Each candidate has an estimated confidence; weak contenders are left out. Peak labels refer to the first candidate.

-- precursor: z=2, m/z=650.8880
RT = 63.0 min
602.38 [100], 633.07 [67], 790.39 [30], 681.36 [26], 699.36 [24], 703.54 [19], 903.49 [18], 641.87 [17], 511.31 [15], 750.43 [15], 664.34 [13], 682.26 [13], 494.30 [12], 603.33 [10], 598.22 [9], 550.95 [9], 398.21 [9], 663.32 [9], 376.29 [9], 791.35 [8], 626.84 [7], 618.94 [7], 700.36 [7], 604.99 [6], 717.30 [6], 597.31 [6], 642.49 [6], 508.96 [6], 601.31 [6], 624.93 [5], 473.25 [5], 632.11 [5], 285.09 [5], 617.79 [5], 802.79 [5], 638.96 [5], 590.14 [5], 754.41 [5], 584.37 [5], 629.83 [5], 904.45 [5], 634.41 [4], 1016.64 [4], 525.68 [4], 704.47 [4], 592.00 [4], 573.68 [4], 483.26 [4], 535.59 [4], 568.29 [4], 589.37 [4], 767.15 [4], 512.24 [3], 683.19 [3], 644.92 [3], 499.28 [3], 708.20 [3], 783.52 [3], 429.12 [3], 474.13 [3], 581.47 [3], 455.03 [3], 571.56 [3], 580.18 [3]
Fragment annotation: 376.29 y1 +K[TMT6plex]; 602.38 y3 +PE; 703.54 y4 +T; 790.39 y5 +S; 903.49 y6 +I; 1016.64 y7 +I; 285.09 b3 +GNI; 398.21 b4 +I; 511.31 b5 +I; 598.22 b6 +S; 699.36 b7 +T; 584.37 y3-H2O; 494.30 b5-NH3; 681.36 b7-H2O; 483.26 a5; 641.87 prec-H2O++; 512.24 b5 13C; 603.33 y3 13C; 682.26 b7-H2O 13C; 700.36 b7 13C; 704.47 y4 13C; 791.35 y5 13C; 904.45 y6 13C
Sequences that fit:
* GNIIISTPEK[TMT6plex] [99%]
PTMs: a TMT 6/10/11-plex tag on K10
Formula: C55[13C]4H102N13[15N]O18
Calculated monoisotopic mass: 1299.7601 Da
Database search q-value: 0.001
Protein match: U5 small nuclear ribonucleoprotein 200 kDa helicase (SNRNP200, O75643)
Order taken from the database: G1-I3, P8-E9

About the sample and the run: Material from Homo sapiens was analysed. Sample details: strain: SH-SY5Y; material: cell lysate; extract: streptavidin enrichment of probe-labelled proteins. The peptides result from digestion with trypsin. How were the spectra acquired? On Orbitrap Fusion Lumos, using CID. Fragments were measured at unit resolution, so match them within 0.5 m/z.